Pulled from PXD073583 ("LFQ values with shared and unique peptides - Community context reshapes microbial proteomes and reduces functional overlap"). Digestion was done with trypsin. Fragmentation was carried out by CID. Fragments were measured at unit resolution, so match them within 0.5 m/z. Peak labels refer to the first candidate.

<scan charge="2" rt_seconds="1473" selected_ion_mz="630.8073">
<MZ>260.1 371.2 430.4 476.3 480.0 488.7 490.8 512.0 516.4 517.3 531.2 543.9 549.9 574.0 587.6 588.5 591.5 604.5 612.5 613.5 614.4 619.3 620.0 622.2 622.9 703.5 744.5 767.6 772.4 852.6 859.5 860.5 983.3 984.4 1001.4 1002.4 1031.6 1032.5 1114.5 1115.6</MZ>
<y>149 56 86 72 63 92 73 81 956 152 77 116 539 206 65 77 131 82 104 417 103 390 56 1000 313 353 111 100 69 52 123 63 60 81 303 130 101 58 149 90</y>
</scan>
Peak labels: 260.1 [y2], 371.2 [y3-H2O], 430.4 [y7 2+], 516.4 [y9 2+], 574.0 [y10 2+], 622.2 [prec-H2O 2+], 744.5 [y6], 859.5 [y7], 860.5 [y7 13C], 983.3 [b9-H2O], 984.4 [b9-NH3], 1001.4 [b9], 1002.4 [b9 13C], 1031.6 [y9], 1032.5 [y9 13C], 1114.5 [b10], 1115.6 [b10 13C]
Candidate peptides:
1. NDGDDLNKEIK (confidence 0.99)
Formula: C51H85N15O22; Calculated mass: 1259.5994 Da; Mass error: +0.5 ppm; Cleavages seen: 6 of 10; Organism: Butyrivibrio fibrisolvens; Measured neutral mass: 1259.600 Da